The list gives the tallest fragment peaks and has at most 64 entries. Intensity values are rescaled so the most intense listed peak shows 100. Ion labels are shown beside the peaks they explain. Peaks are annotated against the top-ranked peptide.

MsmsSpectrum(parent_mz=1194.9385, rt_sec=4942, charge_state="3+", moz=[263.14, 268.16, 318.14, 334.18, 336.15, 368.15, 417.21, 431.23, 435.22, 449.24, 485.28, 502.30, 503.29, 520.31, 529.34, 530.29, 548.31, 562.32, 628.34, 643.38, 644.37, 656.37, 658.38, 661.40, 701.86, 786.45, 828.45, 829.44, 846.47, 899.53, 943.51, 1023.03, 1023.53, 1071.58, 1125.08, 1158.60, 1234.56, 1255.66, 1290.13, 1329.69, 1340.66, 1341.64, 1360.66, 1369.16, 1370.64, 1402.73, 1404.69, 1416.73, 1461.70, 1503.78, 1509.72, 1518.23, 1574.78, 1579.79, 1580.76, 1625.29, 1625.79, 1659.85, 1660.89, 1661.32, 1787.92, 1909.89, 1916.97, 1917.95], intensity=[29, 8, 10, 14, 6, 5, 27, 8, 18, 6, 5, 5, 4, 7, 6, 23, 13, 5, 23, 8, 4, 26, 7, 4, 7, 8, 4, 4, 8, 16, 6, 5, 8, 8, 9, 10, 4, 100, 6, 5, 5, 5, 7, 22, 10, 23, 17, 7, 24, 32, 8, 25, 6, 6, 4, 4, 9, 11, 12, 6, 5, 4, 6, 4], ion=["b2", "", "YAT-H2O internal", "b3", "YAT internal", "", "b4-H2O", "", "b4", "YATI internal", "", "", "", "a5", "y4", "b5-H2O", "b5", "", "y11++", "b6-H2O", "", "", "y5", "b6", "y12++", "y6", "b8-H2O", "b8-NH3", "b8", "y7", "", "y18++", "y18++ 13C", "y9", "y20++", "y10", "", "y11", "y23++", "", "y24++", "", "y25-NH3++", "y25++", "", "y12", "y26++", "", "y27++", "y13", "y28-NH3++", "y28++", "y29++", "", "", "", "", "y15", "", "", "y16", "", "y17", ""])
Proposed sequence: VYATILNAGTNTDGFKEQGVTFPSGDIQEQLIR
Match probability: 99%
Mods: none
Formula: C158H248N42O53
Monoisotopic mass: 3581.8002 Da
Mass error: -1.8 ppm
Matched intensity: 79%
Bond coverage: 23 of 32
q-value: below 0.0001
Protein match: Fatty acid synthase (FASN, P49327)
Organism: Homo sapiens
Neutral mass: 3581.794 Da
Stretches of unproven order: V1-Y2, N11-D13, G14-F15, G19-V20, G25-D26, Q30-R33

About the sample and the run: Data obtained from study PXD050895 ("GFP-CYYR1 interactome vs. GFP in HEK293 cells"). The sample material stems from Homo sapiens. The sample: strain: HEK293; material: cell lysate; extract: GFP-Trap affinity pull-down. The protease here was trypsin. Run on Q Exactive HF-X, fragmented with HCD.